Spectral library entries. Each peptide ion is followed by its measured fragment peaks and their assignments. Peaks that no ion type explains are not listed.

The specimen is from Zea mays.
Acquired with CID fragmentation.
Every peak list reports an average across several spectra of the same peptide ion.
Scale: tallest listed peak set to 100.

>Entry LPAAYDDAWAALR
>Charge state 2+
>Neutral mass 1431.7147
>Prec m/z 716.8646
# M/Z  I  label
211.140  4  b2
240.129  7  internal-PAA
282.175  10  b3
288.199  2  y2
325.218  4  a4
353.212  14  b4
359.233  5  y3
403.190  6  internal-PAAY
430.271  10  y4
488.280  6  a5
516.274  6  b5
518.217  8  internal-PAAYD
540.750  2  y9 2+
616.347  16  y5
631.300  5  b6
633.242  5  internal-PAAYDD
651.311  2  y12-H2O 2+
651.814  3  y12-H2O 2+ iso1
660.313  100  y12 2+
687.383  21  y6
707.850  4  precursor-H2O 2+
746.326  5  b7
802.411  26  y7
817.360  4  b8
917.435  44  y8
1080.497  36  y9
1151.533  29  y10
1222.570  29  y11
1319.624  5  y12
Estimated probability: 0.99

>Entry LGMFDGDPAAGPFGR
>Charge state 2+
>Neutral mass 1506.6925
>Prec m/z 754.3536
# M/Z  I  label
435.144  9  internal-FDGD
476.254  9  y4
533.275  23  y5
564.240  15  b5
603.770  9  y12 2+
604.309  15  y6
669.292  7  y13 2+
675.344  7  y7
736.286  32  b7
745.337  8  precursor-H2O 2+
772.400  100  y8
887.427  14  y9
944.445  28  y10
975.412  9  b10
1059.471  29  y11
1206.540  9  y12
Estimated probability: 0.99

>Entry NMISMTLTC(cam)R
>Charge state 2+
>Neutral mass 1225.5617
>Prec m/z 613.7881
# M/Z  I  label
359.168  5  b3
446.204  6  b4
549.273  6  y4
650.321  16  y5
678.289  4  b6
781.364  13  y6
851.362  2  y7-NH3
868.387  100  y7
981.469  38  y8
Estimated probability: 0.99

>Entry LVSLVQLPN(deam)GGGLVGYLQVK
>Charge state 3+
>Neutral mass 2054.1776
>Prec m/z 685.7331
# M/Z  I  label
282.178  6  b3-H2O
357.207  8  y3-NH3
374.232  7  y3
395.257  13  b4-H2O
413.269  14  b4
428.244  13  internal-SLVQ
454.298  4  internal-LVQL
484.341  6  a5
487.315  13  y4
494.326  5  b5-H2O
512.337  13  b5
622.385  6  b6-H2O
640.394  24  b6
650.377  17  y5
651.847  77  y13 2+
707.397  100  y6
735.464  10  b7-H2O
753.476  28  b7
806.465  56  y7
976.568  7  y9
1090.615  8  y11
1205.636  11  y12
1302.687  12  y13
1303.695  12  y13 iso1
Estimated probability: 0.99